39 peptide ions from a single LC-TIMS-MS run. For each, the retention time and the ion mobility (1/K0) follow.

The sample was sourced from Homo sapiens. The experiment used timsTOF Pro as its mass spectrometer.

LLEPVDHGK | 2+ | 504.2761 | 23.3 min | 0.838
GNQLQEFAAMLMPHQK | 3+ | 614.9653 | 84.1 min | 0.882
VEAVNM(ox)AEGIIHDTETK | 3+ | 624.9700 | 49.8 min | 0.912
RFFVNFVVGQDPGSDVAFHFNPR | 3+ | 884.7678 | 81.1 min | 0.988
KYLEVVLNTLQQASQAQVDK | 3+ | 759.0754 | 78.7 min | 0.916
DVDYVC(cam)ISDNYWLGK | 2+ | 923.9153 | 80.8 min | 1.119
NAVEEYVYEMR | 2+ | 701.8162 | 57.9 min | 0.977
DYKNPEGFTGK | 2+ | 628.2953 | 29.0 min | 0.920
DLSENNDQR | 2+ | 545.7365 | 12.3 min | 0.839
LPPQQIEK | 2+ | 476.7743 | 24.9 min | 0.833
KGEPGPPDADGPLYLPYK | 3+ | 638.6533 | 57.4 min | 0.807
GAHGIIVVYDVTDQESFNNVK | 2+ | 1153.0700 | 65.7 min | 1.257
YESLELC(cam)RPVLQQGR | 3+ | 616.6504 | 50.5 min | 0.839
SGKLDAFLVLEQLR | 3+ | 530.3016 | 82.1 min | 0.853
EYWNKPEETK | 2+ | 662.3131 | 25.5 min | 0.936
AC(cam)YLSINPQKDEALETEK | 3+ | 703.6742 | 50.4 min | 0.894
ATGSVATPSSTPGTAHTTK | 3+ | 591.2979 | 21.6 min | 0.848
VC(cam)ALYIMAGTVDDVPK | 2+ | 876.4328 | 78.5 min | 1.119
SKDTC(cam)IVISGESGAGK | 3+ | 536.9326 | 28.8 min | 0.789
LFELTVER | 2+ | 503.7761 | 57.2 min | 0.847
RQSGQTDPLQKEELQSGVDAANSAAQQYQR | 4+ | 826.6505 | 50.8 min | 1.052
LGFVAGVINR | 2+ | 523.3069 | 56.8 min | 0.864
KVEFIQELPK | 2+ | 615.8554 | 47.8 min | 0.955
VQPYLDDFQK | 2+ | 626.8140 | 48.7 min | 0.924
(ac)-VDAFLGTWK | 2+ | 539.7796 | 96.4 min | 0.850
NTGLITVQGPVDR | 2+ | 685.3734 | 49.5 min | 0.960
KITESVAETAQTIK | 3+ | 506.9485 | 36.4 min | 0.790
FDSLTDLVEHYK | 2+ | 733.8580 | 69.3 min | 1.048
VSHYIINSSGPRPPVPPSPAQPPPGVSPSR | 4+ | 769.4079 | 52.6 min | 0.952
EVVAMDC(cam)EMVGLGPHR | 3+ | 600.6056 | 56.3 min | 0.895
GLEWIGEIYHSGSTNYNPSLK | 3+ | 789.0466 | 74.9 min | 0.935
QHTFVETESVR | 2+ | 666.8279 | 27.7 min | 0.942
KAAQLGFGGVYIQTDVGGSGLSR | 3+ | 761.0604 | 68.2 min | 0.941
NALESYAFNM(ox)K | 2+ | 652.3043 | 46.4 min | 0.952
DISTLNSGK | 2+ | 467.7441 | 25.3 min | 0.810
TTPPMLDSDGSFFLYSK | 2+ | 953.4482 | 81.7 min | 1.114
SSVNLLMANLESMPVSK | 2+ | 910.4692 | 83.1 min | 1.117
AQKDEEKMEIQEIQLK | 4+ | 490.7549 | 43.5 min | 0.795
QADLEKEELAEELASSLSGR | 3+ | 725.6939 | 73.1 min | 0.994